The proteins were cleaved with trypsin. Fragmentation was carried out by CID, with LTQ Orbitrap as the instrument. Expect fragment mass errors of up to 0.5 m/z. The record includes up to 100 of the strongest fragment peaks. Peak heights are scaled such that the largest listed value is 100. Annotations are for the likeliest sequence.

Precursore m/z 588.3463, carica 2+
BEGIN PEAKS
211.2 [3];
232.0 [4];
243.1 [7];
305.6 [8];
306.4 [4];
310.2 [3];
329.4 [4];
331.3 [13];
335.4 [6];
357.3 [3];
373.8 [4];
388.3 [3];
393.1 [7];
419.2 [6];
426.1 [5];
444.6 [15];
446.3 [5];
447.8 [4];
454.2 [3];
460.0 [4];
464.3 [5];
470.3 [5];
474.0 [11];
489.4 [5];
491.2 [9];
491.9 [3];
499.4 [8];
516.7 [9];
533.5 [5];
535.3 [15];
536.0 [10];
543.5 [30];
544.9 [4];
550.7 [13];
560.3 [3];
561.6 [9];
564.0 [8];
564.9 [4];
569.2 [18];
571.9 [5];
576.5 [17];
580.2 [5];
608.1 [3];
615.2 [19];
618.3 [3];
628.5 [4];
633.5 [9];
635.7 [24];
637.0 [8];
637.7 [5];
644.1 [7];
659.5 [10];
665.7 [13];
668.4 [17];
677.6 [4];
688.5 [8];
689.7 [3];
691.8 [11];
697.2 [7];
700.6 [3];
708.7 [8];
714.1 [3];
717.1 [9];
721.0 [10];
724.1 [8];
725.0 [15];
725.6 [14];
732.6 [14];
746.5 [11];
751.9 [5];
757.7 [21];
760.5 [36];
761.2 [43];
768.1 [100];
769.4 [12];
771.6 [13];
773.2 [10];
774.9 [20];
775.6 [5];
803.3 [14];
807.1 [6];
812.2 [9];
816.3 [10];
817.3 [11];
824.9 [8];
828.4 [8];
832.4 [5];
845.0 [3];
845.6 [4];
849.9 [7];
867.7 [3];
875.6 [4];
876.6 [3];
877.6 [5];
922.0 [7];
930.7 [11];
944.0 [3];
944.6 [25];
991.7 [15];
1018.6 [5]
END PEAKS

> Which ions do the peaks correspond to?
331.3 -> y3 +VGR, 444.6 -> y4 +L, 543.5 -> y5 +V, 757.7 -> y7 +DV, 991.7 -> y9 +YA, 633.5 -> b6, 732.6 -> b7 +V, 845.6 -> b8 +L, 944.6 -> b9 +V

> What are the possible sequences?
ALYADVVLVGR
Confidence in the match: almost certain, 99%
Next best: none found

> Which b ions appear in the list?
b6, b7, b8 and b9.

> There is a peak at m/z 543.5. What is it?
m/z 543.5 is y5: the last 5 residues (VLVGR), charge 1+.